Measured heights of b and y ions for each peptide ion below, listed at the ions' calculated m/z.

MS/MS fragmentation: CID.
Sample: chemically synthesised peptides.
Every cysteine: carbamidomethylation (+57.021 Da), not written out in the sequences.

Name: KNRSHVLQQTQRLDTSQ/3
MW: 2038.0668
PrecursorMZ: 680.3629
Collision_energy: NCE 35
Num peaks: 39
234.108 9 y2
312.172 3 b5 2+
335.156 5 y3
360.188 1 y6 2+
361.706 17 b6 2+
399.246 3 b3
418.248 21 b7 2+
424.217 1 y7 2+
450.183 3 y4
474.741 1 y8 2+
482.278 28 b8 2+
486.278 3 b4
538.770 6 y9 2+
546.307 29 b9 2+
563.267 10 y5
596.831 26 b10 2+
602.799 27 y10 2+
623.337 17 b5
659.341 18 y11 2+
660.860 15 b11 2+
719.368 10 y6
722.406 17 b6
738.911 13 b12 2+
777.405 4 y13 2+
795.453 27 b13 2+
820.921 3 y14 2+
835.490 17 b7
847.427 15 y7
852.966 100 b14 2+
898.972 4 y15 2+
903.490 32 b15 2+
947.006 82 b16 2+
948.474 50 y8
955.993 29 y16 2+
963.548 5 b8
1076.533 17 y9
1091.607 1 b9
1204.592 9 y10
1317.676 6 y11

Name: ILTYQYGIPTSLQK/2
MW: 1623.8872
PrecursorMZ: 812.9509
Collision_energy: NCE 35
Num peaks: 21
328.223 2 b3
388.255 1 y3
475.287 4 y4
567.811 1 y10 2+
576.335 1 y5
619.345 5 b5
649.343 3 y11 2+
673.388 100 y6
699.867 7 y12 2+
782.408 8 b6
786.472 6 y7
839.430 6 b7
843.493 29 y8
952.514 35 b8
1006.557 24 y9
1134.615 10 y10
1150.614 2 b10
1297.679 4 y11
1350.730 2 b12
1398.726 4 y12
1478.789 2 b13

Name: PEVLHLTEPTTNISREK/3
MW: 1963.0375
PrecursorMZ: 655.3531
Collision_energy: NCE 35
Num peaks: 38
227.103 14 b2
276.155 4 y2
288.661 3 b5 2+
316.690 1 y5 2+
326.171 16 b3
395.727 4 b7 2+
424.235 5 y7 2+
432.257 4 y3
439.255 13 b4
460.248 8 b8 2+
519.289 20 y4
523.285 56 y9 2+
559.298 10 b10 2+
576.314 22 b5
587.807 16 y10 2+
609.822 7 b11 2+
632.373 22 y5
638.331 46 y11 2+
666.843 2 b12 2+
689.398 13 b6
694.873 43 y12 2+
723.385 6 b13 2+
746.416 14 y6
763.402 100 y13 2+
766.901 2 b14 2+
790.446 6 b7
819.944 53 y14 2+
844.952 6 b15 2+
847.463 17 y7
869.478 72 y15 2+
909.473 17 b16 2+
919.488 27 b8
934.000 22 y16 2+
948.511 4 y8
1045.564 15 y9
1117.589 3 b10
1174.606 2 y10
1275.654 1 y11

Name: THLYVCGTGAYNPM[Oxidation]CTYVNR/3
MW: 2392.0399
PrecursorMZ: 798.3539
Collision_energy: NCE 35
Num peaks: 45
289.162 4 y2
352.198 2 b3
388.230 6 y3
406.690 3 y6 2+
466.718 3 b8 2+
480.207 3 y7 2+
495.229 2 b9 2+
515.261 5 b4
528.734 100 y8 2+
530.748 8 b10 2+
551.294 11 y4
585.755 20 y9 2+
612.279 19 b11 2+
614.330 9 b5
652.341 20 y5
667.287 14 y10 2+
669.301 30 b12 2+
702.805 5 y11 2+
717.827 4 b13 2+
731.316 8 y12 2+
774.360 15 b6
781.840 23 y13 2+
810.351 3 y14 2+
812.372 19 y6
831.382 2 b7
871.360 4 b15 2+
890.366 11 y15 2+
921.884 5 b16 2+
932.429 7 b8
939.900 5 y16 2+
959.407 7 y7
989.451 12 b9
1003.416 11 b17 2+
1021.432 3 y17 2+
1052.950 19 b18 2+
1056.460 60 y8
1060.488 27 b10
1077.974 4 y18 2+
1109.971 5 b19 2+
1146.503 2 y19 2+
1170.503 21 y9
1223.551 17 b11
1333.566 3 y10
1337.594 26 b12
1404.604 1 y11

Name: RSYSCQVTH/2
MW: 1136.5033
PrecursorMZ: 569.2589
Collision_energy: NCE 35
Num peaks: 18
257.124 24 y2
327.637 1 b5 2+
356.193 4 y3
391.666 2 b6 2+
407.204 3 b3
441.200 3 b7 2+
484.251 1 y4
491.208 2 y8 2+
491.724 15 b8 2+
494.236 6 b4
644.282 2 y5
654.266 6 b5
731.314 3 y6
782.325 23 b6
881.393 72 b7
894.377 2 y7
981.409 5 y8
982.441 100 b8

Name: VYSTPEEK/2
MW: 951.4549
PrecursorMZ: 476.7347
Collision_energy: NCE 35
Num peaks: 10
263.139 36 b2
276.155 2 y2
350.171 5 b3
427.201 2 y7 2+
451.219 2 b4
502.251 6 y4
603.298 7 y5
677.314 1 b6
690.330 100 y6
853.394 4 y7

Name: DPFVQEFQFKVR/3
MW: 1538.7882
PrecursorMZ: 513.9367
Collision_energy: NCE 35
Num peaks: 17
175.119 1 y1
213.087 4 b2
274.187 2 y2
360.155 19 b3
402.282 2 y3
459.224 12 b4
477.264 14 y7 2+
541.293 100 y8 2+
549.351 5 y4
587.282 2 b5
590.827 51 y9 2+
664.362 52 y10 2+
677.409 2 y5
712.888 2 y11 2+
716.325 4 b6
824.478 3 y6
953.520 2 y7

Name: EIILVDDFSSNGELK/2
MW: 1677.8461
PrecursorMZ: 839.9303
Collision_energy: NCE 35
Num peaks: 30
243.134 4 b2
260.197 4 y2
356.218 15 b3
389.239 2 y3
441.222 4 y8 2+
446.261 7 y4
469.302 16 b4
560.304 10 y5
568.370 27 b5
605.783 3 y11 2+
647.336 23 y6
662.325 7 y12 2+
683.397 9 b6
718.867 19 y13 2+
734.368 32 y7
775.409 4 y14 2+
798.424 10 b7
881.436 16 y8
945.493 10 b8
996.463 22 y9
1032.525 9 b9
1111.490 100 y10
1119.557 2 b10
1210.559 47 y11
1233.600 5 b11
1290.621 2 b12
1323.643 28 y12
1419.664 9 b13
1436.727 5 y13
1532.748 5 b14

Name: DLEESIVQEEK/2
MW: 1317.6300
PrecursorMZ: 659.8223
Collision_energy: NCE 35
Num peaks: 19
229.118 16 b2
276.155 6 y2
358.161 18 b3
405.198 27 y3
487.203 31 b4
533.257 74 y4
545.767 35 y9 2+
574.235 16 b5
602.309 4 y10 2+
632.325 100 y5
687.320 28 b6
745.409 31 y6
786.388 52 b7
832.441 70 y7
914.447 18 b8
961.484 65 y8
1043.489 10 b9
1090.526 35 y9
1172.532 20 b10

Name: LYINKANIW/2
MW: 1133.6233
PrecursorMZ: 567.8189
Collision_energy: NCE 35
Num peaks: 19
205.097 31 y1
277.155 40 b2
318.181 12 y2
390.239 7 b3
409.232 2 b7 2+
429.745 8 y7 2+
432.224 2 y3
465.774 11 b8 2+
503.261 5 y4
504.282 5 b4
511.277 4 y8 2+
631.356 6 y5
632.377 7 b5
703.414 6 b6
745.399 36 y6
817.457 23 b7
858.483 97 y7
930.541 100 b8
1021.547 4 y8